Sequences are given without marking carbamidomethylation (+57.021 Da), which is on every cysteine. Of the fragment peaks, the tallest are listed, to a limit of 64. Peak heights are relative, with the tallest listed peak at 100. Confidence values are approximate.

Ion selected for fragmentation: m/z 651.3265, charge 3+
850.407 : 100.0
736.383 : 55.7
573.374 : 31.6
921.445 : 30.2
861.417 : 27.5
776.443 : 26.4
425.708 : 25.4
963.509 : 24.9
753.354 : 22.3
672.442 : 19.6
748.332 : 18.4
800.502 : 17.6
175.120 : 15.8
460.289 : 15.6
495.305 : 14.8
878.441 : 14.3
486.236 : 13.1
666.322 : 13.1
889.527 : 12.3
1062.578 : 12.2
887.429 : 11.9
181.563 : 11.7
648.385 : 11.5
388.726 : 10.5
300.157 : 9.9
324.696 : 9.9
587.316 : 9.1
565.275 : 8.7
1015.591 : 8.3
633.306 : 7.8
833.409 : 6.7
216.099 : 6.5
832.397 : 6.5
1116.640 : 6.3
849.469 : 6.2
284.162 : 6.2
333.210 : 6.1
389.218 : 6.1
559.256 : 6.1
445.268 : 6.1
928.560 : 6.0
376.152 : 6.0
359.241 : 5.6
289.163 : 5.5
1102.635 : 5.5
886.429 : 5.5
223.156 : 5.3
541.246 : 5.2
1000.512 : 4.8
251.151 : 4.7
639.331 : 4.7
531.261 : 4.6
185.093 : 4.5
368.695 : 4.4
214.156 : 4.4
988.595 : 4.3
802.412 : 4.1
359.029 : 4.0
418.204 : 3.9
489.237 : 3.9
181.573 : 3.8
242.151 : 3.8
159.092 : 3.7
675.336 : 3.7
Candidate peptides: {"K[+42.0106]EWFDIK[+42.0106]APSTFENR": "90%"}
Modifications: acetylation on K1 and acetylation on K7
Elemental formula: C90H130N22O27
Theoretical neutral mass: 1950.9476 Da
Precursor error: +5.2 ppm
Explained intensity: 39%
Bond coverage: 13 of 14
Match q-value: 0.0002
Residues whose order the peaks leave open: K1-E2
Peak annotations: immonium W at 159.092 | y1+ at 175.120 | y2+ at 289.163 | b2+ at 300.157 | y3+ at 418.204 | y7++ at 425.708 | b3+ at 486.236 | y4+ at 565.275 | b4+ at 633.306 | y5+ at 666.322 | b5+ at 748.332 | y6+ at 753.354 | y7+ at 850.407 | b6+ at 861.417 | y8+ at 921.445

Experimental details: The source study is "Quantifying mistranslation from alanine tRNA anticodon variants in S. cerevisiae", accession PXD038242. The sample was obtained from Saccharomyces cerevisiae. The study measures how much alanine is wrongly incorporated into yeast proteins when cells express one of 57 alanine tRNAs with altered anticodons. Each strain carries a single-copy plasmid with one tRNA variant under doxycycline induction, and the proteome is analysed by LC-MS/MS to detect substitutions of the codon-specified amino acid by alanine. Sample conditions: material: cells; medium: medium lacking leucine and uracil. Protease for the digest: trypsin. Instrument: Orbitrap Eclipse, HCD.